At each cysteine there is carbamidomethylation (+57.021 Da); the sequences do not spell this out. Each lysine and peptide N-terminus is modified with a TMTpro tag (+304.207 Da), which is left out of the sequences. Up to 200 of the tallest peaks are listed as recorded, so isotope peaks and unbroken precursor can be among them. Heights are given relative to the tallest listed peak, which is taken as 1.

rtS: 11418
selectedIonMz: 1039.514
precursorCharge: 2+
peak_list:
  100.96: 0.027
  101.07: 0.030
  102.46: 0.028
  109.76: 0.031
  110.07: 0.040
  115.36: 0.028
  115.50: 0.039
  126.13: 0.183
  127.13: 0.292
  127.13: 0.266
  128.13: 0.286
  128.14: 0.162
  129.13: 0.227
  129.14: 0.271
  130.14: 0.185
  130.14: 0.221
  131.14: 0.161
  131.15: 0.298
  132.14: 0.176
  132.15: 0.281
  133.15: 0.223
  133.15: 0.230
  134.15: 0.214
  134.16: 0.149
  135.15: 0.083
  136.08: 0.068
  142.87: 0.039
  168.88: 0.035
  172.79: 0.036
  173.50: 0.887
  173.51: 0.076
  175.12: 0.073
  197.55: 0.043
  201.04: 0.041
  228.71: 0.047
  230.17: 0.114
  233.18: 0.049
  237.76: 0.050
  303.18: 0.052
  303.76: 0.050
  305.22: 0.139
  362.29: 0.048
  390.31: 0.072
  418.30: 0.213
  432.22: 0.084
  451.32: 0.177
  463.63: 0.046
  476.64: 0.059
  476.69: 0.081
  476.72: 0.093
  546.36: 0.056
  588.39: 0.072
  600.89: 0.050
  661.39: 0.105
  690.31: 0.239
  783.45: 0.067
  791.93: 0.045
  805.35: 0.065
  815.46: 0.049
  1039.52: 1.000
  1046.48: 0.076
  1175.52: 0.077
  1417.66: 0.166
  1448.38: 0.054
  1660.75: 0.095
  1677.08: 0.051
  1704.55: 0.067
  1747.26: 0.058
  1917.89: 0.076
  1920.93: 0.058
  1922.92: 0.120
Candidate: IQDLEEQLDEEEGAR [very strong]
PTMs: only the fixed ones
Monoisotopic mass: 2077.0136 Da
Cleavages seen: 10 of 14
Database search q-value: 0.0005
Neutral mass: 2077.013 Da
Fragment ions: 175.12 y1 +R, 303.18 y3 +GA, 432.22 y4 +E, 690.31 y6 +EE, 805.35 y7 +D, 1046.48 y9 +QL, 1175.52 y10 +E, 1417.66 y12 +LE, 1660.75 y14 +QD, 418.30 b1 +I, 546.36 b2 +Q, 661.39 b3 +D, 390.31 a1, 1039.52 p++, 101.07 Imm-Q, 305.22 intact tag, 126.13 reporter, 127.13 reporter, 127.13 reporter, 128.13 reporter, 128.14 reporter, 129.13 reporter, 129.14 reporter, 130.14 reporter, 130.14 reporter, 131.14 reporter, 131.15 reporter, 132.14 reporter, 132.15 reporter, 133.15 reporter, 133.15 reporter, 134.15 reporter, 134.16 reporter, 135.15 reporter

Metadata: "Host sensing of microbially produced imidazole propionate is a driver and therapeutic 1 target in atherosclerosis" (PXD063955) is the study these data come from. Sample organism: Mus musculus. Cleavage enzyme: trypsin. Setup: Orbitrap Fusion, HCD.